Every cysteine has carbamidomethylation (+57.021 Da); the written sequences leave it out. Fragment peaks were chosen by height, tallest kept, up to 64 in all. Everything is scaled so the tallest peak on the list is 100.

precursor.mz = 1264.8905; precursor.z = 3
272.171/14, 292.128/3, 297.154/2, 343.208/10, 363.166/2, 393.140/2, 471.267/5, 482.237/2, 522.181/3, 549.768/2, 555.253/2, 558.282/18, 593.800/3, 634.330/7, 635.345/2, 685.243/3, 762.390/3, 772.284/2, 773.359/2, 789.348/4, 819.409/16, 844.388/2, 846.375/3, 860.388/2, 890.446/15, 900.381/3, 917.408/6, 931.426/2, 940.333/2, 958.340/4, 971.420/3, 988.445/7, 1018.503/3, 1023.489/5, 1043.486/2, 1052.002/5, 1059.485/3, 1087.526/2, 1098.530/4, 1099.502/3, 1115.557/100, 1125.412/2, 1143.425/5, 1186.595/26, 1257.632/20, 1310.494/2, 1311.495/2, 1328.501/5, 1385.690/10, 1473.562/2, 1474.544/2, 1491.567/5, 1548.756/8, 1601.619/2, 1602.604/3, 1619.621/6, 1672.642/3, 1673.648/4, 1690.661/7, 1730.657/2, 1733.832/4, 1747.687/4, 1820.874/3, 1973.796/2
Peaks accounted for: 272.17 [y2], 343.21 [y3], 471.27 [y4], 634.33 [y5], 762.39 [y6], 819.41 [y7], 890.45 [y8], 1018.50 [y9], 1115.56 [y10], 558.28 [y10^2], 1186.60 [y11], 593.80 [y11^2], 1257.63 [y12], 1385.69 [y13], 1548.76 [y14], 1733.83 [y16], 1820.87 [y17], 1023.49 [y19^2], 1052.00 [y20^2], 1087.53 [y21^2], 393.14 [b4], 522.18 [b5], 685.24 [b6], 772.28 [b7], 958.34 [b9], 1143.43 [b11], 1328.50 [b13], 1491.57 [b14], 1619.62 [b15], 1690.66 [b16], 1747.69 [b17], 1098.53 [y10-NH3], 549.77 [y10-NH3^2], 1043.49 [y20-NH3^2], 940.33 [b9-H2O], 1125.41 [b11-H2O], 1310.49 [b13-H2O], 1473.56 [b14-H2O], 1474.54 [b14-NH3], 1601.62 [b15-H2O], 1602.60 [b15-NH3], 1672.64 [b16-H2O], 1730.66 [b17-NH3], 292.13 [QY internal], 297.15 [APQ internal], 363.17 [YQA internal], 482.24 [PQAGQ internal], 1311.50 [b13-H2O isotope], 1673.65 [b16-H2O isotope]
Candidates, best first:
- YGGDEYSGEGQGQYQAGPQSGQYQAAPQAGQYQAPR [high]
Theoretical neutral mass: 3791.6473 Da
Precursor error: +0.6 ppm
Share of listed intensity explained: 89%
Bond coverage: 26 of 35
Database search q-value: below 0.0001
Organism: Nasonia vitripennis
Order not fixed by the main ion series: Y1-D4, G8-E9, G10-Q11, G12-Q13, P18-Q19, G21-Q22, P35-R36

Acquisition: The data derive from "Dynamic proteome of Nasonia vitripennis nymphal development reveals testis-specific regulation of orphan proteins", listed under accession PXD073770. Taxon: Nasonia vitripennis. The digest was prepared with trypsin. The measurements were made on Q Exactive HF.